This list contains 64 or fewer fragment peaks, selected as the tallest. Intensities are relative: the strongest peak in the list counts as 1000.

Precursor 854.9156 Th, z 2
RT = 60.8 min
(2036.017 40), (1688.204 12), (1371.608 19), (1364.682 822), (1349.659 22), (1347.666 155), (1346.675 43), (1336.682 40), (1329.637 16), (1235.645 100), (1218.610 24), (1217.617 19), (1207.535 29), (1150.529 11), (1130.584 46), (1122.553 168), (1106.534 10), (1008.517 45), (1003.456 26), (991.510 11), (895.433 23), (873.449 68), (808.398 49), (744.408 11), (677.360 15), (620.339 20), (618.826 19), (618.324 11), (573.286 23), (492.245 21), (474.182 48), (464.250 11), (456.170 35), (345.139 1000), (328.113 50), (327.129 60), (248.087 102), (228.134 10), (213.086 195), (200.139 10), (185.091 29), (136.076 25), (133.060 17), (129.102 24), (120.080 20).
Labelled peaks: 133.060 -> y1, 248.087 -> y2, 345.139 -> y3, 474.182 -> y4, 492.245 -> b5, 620.339 -> b6, 677.360 -> b7, 808.398 -> b8, 895.433 -> b9, 1008.517 -> b10, 1122.553 -> b11, 1235.645 -> b12, 618.324 -> b12²⁺, 1364.682 -> b13, 327.129 -> y3-H2O, 328.113 -> y3-NH3, 456.170 -> y4-H2O, 1218.610 -> b12-NH3, 1346.675 -> b13-H2O, 1347.666 -> b13-NH3, 464.250 -> a5, 1336.682 -> a13, 185.091 -> internal PD-CO, 200.139 -> internal LN-CO, 213.086 -> internal PD, 228.134 -> internal LN, 120.080 -> F immonium
Proposed peptide: FSSGLKGMSLNLEPDN
Match confidence: very high, 99%
Next best: none close
Mods: none
From protein: ATP synthase F(1) complex subunit alpha, mitochondrial (ATP5F1A, P19483)
Observed mass: 1707.817 Da
Order not shown by the fragments: F1-L5

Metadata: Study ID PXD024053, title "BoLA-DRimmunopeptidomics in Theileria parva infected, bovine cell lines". This one is from Bos taurus. Measurement was carried out with no protease digestion.